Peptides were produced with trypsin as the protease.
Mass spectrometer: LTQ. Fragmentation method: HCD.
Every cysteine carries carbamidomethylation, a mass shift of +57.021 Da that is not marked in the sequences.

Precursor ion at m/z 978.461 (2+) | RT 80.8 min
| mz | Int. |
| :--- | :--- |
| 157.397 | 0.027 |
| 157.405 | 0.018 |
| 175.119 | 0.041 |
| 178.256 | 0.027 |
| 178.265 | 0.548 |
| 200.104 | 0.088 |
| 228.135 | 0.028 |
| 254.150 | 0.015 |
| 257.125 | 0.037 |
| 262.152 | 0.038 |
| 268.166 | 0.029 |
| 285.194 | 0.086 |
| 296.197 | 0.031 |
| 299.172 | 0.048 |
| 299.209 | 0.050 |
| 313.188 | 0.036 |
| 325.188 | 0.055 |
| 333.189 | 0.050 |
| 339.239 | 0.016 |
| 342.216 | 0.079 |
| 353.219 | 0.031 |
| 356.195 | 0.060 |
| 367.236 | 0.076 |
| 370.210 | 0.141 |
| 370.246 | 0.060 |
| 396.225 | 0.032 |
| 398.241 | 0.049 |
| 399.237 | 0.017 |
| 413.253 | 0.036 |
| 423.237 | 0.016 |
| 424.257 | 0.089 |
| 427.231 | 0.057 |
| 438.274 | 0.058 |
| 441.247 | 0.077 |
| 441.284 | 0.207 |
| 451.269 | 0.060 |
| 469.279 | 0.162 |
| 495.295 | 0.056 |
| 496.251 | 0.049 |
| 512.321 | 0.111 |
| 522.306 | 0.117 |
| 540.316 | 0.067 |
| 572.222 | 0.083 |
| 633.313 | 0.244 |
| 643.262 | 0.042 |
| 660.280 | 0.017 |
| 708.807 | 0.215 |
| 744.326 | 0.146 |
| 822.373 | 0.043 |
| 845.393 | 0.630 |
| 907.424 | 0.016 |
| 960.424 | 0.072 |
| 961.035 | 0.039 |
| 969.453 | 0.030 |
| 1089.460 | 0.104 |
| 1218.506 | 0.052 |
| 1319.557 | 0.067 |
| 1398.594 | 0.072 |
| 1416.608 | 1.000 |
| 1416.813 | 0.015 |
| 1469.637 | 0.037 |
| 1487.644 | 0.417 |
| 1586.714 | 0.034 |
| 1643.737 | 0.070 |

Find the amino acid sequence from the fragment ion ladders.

The precursor ion (m/z 978.461, charge 2+) has a neutral mass of 1954.907 Da.

y ions in order from the C-terminus, measured from water plus a proton (19.018):
y1 175.119: +156.101 = R
y2 262.152: +87.033 = S
y3 333.189: +71.037 = A
y4 496.251: +163.062 = Y
y5 633.313: +137.062 = H
y7 845.393: +212.080 = a gap (could be D + P, in either order)
y8 960.424: +115.031 = D
y9 1089.460: +129.036 = E
y10 1218.506: +129.046 = E
y11 1319.557: +101.051 = T
y12 1416.608: +97.051 = P
y13 1487.644: +71.036 = A
y14 1586.714: +99.070 = V
y15 1643.737: +57.023 = G
Delta mass, final y ion to intact peptide (MH+): 312.18 = a stretch that the mass alone does not identify

Reading the b ions from the N-terminus, with a proton (1.007) as the start:
b ion 200.104: +199.097 = a gap (could be A + Q, in either order)
b ion 313.188: +113.084 = L/I
b ion 370.210: +57.022 = G
b ion 469.279: +99.069 = V
b ion 540.316: +71.037 = A

Putting the steps together: [199.097 Da]LGVAPTEED[212.080 Da]HYASR. This is not a full sequence. Each L may be isoleucine.

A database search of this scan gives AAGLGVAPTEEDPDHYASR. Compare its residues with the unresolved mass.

AAG accounts for the 199.097 gap (calc. 199.096).
PD accounts for the 212.080 gap (calc. 212.080).
The peptide's calculated mass is 1954.902 Da.

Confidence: very high
Marked peaks: y1 = 175.119; y2 = 262.152; y3 = 333.189; y4 = 496.251; y5 = 633.313; y7 = 845.393; y8 = 960.424; y9 = 1089.460; y10 = 1218.506; y11 = 1319.557; y11²⁺ = 660.280; y12 = 1416.608; y12²⁺ = 708.807; y13 = 1487.644; y13²⁺ = 744.326; y14 = 1586.714; y15 = 1643.737; y15²⁺ = 822.373; y17²⁺ = 907.424; b3 = 200.104; b4 = 313.188; b5 = 370.210; b6 = 469.279; b7 = 540.316; y12-H2O = 1398.594; y13-H2O = 1469.637; b6-H2O = 451.269; b7-H2O = 522.306; a4 = 285.194; a5 = 342.216; a6 = 441.284; a7 = 512.321; parent-H2O²⁺ = 969.453; GLG internal = 228.135; VAP internal = 268.166; AGLG internal = 299.172; GVAP internal = 325.188; PTEED internal = 572.222